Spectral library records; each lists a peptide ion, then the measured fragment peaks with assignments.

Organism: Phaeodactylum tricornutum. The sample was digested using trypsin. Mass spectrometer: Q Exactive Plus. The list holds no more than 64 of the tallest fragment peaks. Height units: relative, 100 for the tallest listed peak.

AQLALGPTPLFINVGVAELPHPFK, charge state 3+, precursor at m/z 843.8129
175.119 26
183.077 27 b2-17
183.149 17 int PL-28
185.128 32 int LA
187.143 22
197.128 13
199.107 7 int PT
200.103 100 b2
200.138 7 int IN-28
201.122 11
211.143 19 int PL
215.138 20 int EL-28
217.134 11
218.149 17
228.133 11 int IN
242.149 18 int QL
243.133 12 int EL
244.092 11
254.150 6
256.166 7 int VGV
268.164 12 int LGP
272.160 12
284.196 12
288.133 12
296.160 12 b3-17
298.210 9 int LAL
313.186 59 b3
341.181 13
358.212 22 int PLF
367.229 7
384.224 34 b4
385.248 6
388.255 11
391.234 45 y3
501.339 13
585.339 16 int PLFIN
621.312 12
622.315 13
625.345 43 y5
681.402 16
704.370 9
738.427 14 y6
745.404 13
858.487 16
867.469 10 y7
889.496 14 y16^2
890.008 14
938.505 32 y8
978.529 22
979.518 33
987.536 28
1094.599 69 y10
1098.565 11
1109.583 15
1116.577 43
1193.680 19 y11
1226.766 11
1271.620 7
1302.657 36
1307.706 34 y12
1403.701 17
1420.797 34 y13
1567.873 14 y14
1777.992 13 y16
Estimated probability: 99%